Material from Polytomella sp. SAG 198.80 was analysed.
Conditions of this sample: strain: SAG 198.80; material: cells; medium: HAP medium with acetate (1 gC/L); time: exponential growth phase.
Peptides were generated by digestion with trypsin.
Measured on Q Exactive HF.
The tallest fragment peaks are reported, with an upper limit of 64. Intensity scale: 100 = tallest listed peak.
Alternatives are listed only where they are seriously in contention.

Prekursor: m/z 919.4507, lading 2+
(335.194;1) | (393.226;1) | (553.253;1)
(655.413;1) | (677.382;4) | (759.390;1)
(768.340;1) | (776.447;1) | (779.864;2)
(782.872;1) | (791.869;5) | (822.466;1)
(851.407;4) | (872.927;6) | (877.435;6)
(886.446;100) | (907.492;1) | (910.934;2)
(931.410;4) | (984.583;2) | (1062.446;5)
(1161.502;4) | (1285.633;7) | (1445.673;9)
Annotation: 335.194 = y3 +TSK, 677.382 = y7, 776.447 = y8 +V, 907.492 = y9 +M, 1285.633 = y13, 1445.673 = y14 +C(cam), 791.869 = y15 2+ +H, 393.226 = b4, 553.253 = b5 +C(cam), 768.340 = b8 +TGG, 931.410 = b9 +Y, 1062.446 = b10 +M, 1161.502 = b11 +V, 782.872 = y15-H2O 2+, 910.934 = p-NH3 2+
Peptide: GVVHC(cam)TGGYMVGTALTSK
Conf.: 0.90
Calculated mass: 1836.8862 Da | Matched intensity: 27% | Backbone bonds with an ion: 8 of 17 | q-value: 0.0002 | Neutral mass: 1836.887 Da